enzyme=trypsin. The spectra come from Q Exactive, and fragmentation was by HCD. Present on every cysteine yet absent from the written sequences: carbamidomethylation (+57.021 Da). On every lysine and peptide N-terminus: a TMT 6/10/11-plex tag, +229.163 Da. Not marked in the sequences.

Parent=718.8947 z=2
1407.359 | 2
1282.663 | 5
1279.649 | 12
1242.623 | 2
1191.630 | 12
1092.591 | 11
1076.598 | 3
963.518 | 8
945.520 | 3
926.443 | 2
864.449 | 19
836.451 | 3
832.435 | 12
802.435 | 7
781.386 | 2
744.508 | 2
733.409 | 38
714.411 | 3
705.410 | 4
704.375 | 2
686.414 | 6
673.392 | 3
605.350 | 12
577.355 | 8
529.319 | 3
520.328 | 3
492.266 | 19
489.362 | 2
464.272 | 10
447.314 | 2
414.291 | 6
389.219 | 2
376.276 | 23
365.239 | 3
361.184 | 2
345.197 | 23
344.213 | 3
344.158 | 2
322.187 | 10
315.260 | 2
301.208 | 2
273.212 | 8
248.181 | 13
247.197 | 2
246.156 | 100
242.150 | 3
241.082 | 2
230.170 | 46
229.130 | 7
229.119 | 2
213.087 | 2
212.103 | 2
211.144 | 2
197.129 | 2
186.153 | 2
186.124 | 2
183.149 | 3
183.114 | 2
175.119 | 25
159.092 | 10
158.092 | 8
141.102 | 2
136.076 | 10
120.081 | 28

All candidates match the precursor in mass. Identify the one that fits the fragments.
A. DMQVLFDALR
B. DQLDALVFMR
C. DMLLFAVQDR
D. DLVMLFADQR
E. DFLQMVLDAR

Which one? E, DFLQMVLDAR. Number of matched b and y ions: 4 for A, 3 for B, 3 for C, 3 for D and 15 for E.

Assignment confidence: high
Annotated peaks: 120.081 (immonium F) | 158.092 (y1-NH3) | 175.119 (y1) | 229.119 (int LD) | 229.130 (y2-NH3) | 230.170 (tag ion) | 242.150 (int LQ) | 246.156 (y2) | 344.158 (y3-NH3) | 345.197 (b1) | 361.184 (y3) | 389.219 (int FLQ) | 464.272 (a2) | 492.266 (b2) | 577.355 (a3) | 605.350 (b3) | 704.375 (y6) | 705.410 (a4) | 733.409 (b4) | 832.435 (y7) | 836.451 (a5) | 864.449 (b5) | 945.520 (y8) | 963.518 (b6) | 1076.598 (b7) | 1092.591 (y9) | 1191.630 (b8)